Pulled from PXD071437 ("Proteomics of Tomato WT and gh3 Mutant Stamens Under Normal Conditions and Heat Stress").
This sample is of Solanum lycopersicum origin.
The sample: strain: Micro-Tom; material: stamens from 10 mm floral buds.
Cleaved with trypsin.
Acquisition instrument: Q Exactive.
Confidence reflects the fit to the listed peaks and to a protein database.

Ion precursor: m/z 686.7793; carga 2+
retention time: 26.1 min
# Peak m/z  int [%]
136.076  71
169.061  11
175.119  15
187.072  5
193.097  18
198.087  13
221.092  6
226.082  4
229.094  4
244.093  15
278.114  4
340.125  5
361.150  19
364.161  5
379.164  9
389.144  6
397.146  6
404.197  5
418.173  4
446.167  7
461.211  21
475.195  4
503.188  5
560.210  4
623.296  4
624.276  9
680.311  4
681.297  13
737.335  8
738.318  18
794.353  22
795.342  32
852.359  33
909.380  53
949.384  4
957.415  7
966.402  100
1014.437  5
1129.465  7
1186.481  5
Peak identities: 175.119 (y1); 461.211 (y5); 624.276 (y6); 681.297 (y7); 738.318 (y8); 795.342 (y9); 852.359 (y10); 909.380 (y11); 966.402 (y12); 1129.465 (y13); 1186.481 (y14); 187.072 (b2); 244.093 (b3); 361.150 (y8-NH3++); 418.173 (y10-NH3++); 949.384 (y12-NH3); 475.195 (y12-NH3++); 169.061 (b2-H2O); 226.082 (b3-H2O); 389.144 (b4-H2O); 446.167 (b5-H2O); 503.188 (b6-H2O); 560.210 (b7-H2O); 193.097 (internal-GY-CO); 221.092 (internal-GY); 229.094 (internal-GGGG); 278.114 (internal-GGY); 136.076 (imm. Y)
Possible peptides: {"EGGYGGGGGGYGGGDR": 0.99}
Share of listed intensity explained: 84% | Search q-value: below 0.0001 | Order not fixed by the main ion series: E1-G2, G12-D15